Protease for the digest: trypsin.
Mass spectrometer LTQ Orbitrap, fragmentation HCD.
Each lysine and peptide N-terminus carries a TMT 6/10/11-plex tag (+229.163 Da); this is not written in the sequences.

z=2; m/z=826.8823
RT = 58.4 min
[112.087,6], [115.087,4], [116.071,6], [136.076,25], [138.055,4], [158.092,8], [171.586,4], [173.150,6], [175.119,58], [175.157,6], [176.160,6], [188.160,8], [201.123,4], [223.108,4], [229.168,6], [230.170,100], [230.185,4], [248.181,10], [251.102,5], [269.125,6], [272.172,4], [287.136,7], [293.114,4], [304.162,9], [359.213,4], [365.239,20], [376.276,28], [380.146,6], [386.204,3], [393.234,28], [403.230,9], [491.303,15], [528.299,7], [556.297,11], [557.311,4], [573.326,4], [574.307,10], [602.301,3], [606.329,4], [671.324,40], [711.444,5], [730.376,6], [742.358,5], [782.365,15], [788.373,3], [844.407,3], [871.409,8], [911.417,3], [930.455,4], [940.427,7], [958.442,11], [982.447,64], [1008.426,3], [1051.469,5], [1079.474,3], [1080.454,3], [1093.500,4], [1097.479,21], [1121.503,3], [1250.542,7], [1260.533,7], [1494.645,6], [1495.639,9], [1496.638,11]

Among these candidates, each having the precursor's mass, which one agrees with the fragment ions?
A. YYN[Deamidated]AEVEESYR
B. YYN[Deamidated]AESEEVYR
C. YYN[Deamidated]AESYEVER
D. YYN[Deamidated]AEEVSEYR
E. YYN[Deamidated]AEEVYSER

C
How many b and y ions match? 11 for A, 12 for B, 16 for C, 11 for D and 12 for E.

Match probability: 90%
Ion assignments: immonium R-NH3 at 112.087; immonium Y at 136.076; y1-NH3 at 158.092; y1 at 175.119; internal SY-CO at 223.108; tag ion at 230.170; internal SY at 251.102; y2-NH3 at 287.136; internal YE at 293.114; y2 at 304.162; a1 at 365.239; internal ESY at 380.146; y3-NH3 at 386.204; b1 at 393.234; y3 at 403.230; a2 at 528.299; b2 at 556.297; b3 at 671.324; b4 at 742.358; y6 at 782.365; b5 at 871.409; y7 at 911.417; b6-H2O at 940.427; b6 at 958.442; y8 at 982.447; y9-H2O at 1079.474; y9-NH3 at 1080.454; a7 at 1093.500; y9 at 1097.479; b7 at 1121.503; b8 at 1250.542; y10 at 1260.533